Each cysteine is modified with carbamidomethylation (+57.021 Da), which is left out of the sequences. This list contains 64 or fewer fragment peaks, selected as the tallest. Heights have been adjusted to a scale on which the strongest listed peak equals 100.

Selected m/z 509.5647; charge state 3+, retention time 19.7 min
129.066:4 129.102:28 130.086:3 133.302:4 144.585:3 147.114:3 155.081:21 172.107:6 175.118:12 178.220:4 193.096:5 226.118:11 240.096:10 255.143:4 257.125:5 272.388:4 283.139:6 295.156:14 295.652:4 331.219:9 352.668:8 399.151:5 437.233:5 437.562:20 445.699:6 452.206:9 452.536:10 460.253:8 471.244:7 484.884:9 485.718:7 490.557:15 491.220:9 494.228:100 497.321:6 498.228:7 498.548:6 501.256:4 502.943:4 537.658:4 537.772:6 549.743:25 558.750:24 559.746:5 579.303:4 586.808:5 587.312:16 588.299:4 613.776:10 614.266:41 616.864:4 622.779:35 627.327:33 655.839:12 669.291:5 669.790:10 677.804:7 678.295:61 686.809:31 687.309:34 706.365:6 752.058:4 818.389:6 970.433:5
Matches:
1. GPQQEPGEDEERR (99%)
Monoisotopic mass: 1525.6757 Da
Precursor mass error: -2.3 ppm
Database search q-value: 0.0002
Protein: Chloride intracellular channel protein 6 (CLIC6, Q96NY7)
Residues: 362-374
Protein's organism: Homo sapiens
Observed mass: 1525.672 Da
Order not shown by the fragments: G7-E8
Marked peaks:
155.081 → b2
175.118 → y1
226.118 → internal-PQ
255.143 → a3
257.125 → internal-QQ
283.139 → b3
295.156 → y4^2
331.219 → y2
352.668 → y5^2
399.151 → internal-PGED
445.699 → y7^2
485.718 → y8-NH3^2
490.557 → y12^3
494.228 → y8^2
549.743 → y9-H2O^2
558.750 → y9^2
613.776 → y10-H2O^2
614.266 → y10-NH3^2
622.779 → y10^2
677.804 → y11-H2O^2
678.295 → y11-NH3^2
686.809 → y11^2
687.309 → y5-NH3

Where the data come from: This sample is of Homo sapiens origin. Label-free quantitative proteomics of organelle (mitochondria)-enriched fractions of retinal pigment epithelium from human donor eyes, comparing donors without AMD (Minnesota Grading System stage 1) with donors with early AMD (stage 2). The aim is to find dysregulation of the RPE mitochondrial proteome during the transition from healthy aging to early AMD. Conditions of this sample: material: retinal pigment epithelium, organelle-enriched fraction; clinical group: no AMD (Minnesota Grading System stage 1). Enzymatic digestion was performed using trypsin. Mass spectrometer used: Orbitrap Fusion Lumos.